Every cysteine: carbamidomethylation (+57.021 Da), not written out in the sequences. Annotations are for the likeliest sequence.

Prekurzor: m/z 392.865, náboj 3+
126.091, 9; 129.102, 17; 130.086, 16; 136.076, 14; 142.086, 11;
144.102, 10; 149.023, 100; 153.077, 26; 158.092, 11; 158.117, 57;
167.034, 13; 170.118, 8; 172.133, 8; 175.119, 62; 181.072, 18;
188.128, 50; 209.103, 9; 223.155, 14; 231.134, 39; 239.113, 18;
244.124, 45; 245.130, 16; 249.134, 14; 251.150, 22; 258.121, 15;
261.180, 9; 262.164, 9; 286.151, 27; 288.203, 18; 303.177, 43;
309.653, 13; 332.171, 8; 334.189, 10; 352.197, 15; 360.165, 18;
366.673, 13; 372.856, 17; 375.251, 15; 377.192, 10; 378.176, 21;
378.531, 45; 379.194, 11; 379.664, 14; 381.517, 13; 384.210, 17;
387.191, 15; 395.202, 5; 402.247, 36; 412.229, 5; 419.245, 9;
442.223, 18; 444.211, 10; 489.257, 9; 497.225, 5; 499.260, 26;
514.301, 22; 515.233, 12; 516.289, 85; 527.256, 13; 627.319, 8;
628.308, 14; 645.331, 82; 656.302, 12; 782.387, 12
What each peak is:
m/z 175.119: y1 +R
m/z 303.177: y2 +Q
m/z 402.247: y3 +V
m/z 516.289: y4 +N
m/z 645.331: y5 +E
m/z 782.387: y6 +H
m/z 442.223: y7(2+) +T
m/z 181.072: b1 +[Carbamyl]-H
m/z 395.202: b3 +LT
m/z 158.092: y1-17
m/z 286.151: y2-17
m/z 499.260: y4-17
m/z 627.319: y5-18
m/z 628.308: y5-17
m/z 377.192: b3-18
m/z 379.664: b6-17(2+)
m/z 153.077: a1
m/z 387.191: parent-17(3+)
m/z 334.189: int LTH-18
m/z 352.197: int LTH
Ranked matches:
  [Carbamyl]-HLTHENVQR (firm)
Chemical formula: C48H77N19O16; Calculated monoisotopic mass: 1175.5796 Da; Bonds covered: 8 of 8; Protein match: Splicing factor 3A subunit 3 (SF3A3, Q12874); Location: 339-347; Organism: Homo sapiens; Measured neutral mass: 1175.573 Da; Residues the ladder does not order: none

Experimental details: Biological source: Homo sapiens. Conditions of this sample: run type: fraction series; strain: HEK293; material: cells; dose: 250 µg peptide; fraction: 05. The peptides result from digestion with trypsin. Fragmentation method: HCD.